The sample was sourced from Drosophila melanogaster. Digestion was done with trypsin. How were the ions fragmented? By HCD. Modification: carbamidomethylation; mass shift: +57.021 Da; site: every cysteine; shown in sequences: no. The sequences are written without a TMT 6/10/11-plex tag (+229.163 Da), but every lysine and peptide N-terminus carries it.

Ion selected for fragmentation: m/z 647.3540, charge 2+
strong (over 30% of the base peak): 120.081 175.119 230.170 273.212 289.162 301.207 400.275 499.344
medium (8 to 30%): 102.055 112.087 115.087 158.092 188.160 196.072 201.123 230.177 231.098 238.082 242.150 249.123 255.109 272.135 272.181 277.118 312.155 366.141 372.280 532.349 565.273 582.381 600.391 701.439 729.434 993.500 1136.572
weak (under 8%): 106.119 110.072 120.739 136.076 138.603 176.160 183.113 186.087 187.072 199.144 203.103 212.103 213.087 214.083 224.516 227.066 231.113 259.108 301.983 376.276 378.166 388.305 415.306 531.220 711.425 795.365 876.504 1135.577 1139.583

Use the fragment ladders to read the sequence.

The neutral mass is 1292.693 Da for the 2+ precursor at m/z 647.3540.

Start at 19.018 (water plus a proton) and follow the y series from the C-terminus:
y1 175.119: +156.101 = R
y2 289.162: +114.043 = N
y4 565.273: +276.111 = a gap, perhaps E + F
y6 795.365: +230.092 = a gap, perhaps E + T, or M + V
y8 993.500: +198.135 = possibly V + V
Interval from the last y ion to the full peptide (MH+): 300.20 = A with the terminal +229.16

b ions read from the N-terminal end; the starting point is a proton (1.007):
b1 301.207: +300.200 = A with the terminal +229.16
b2 400.275: +99.068 = V
b3 499.344: +99.069 = V
b4 600.391: +101.047 = T
b5 729.434: +129.043 = E
b6 876.504: +147.070 = F
From the final b ion to the full peptide (MH+, water subtracted): 399.19 = a stretch of undetermined residues

Joining the ladders at b 876.504 and y 289.162: 129.04 = E

The match is AVVTEFENR (calculated mass 1292.693 Da).

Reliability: 99%
Ion assignments: 175.119 [y1], 289.162 [y2], 565.273 [y4], 795.365 [y6], 993.500 [y8], 301.207 [b1], 400.275 [b2], 499.344 [b3], 600.391 [b4], 729.434 [b5], 876.504 [b6], 158.092 [y1-NH3], 272.135 [y2-NH3], 582.381 [b4-H2O], 711.425 [b5-H2O], 273.212 [a1], 372.280 [a2], 701.439 [a5], 183.113 [internal VT-H2O], 199.144 [internal VV], 201.123 [internal VT], 203.103 [internal TE-CO], 213.087 [internal TE-H2O], 231.098 [internal TE], 249.123 [internal EF-CO], 259.108 [internal EF-H2O], 277.118 [internal EF], 378.166 [internal TEF], 102.055 [imm E], 112.087 [imm R-NH3], 120.081 [imm F], 230.170 [intact tag]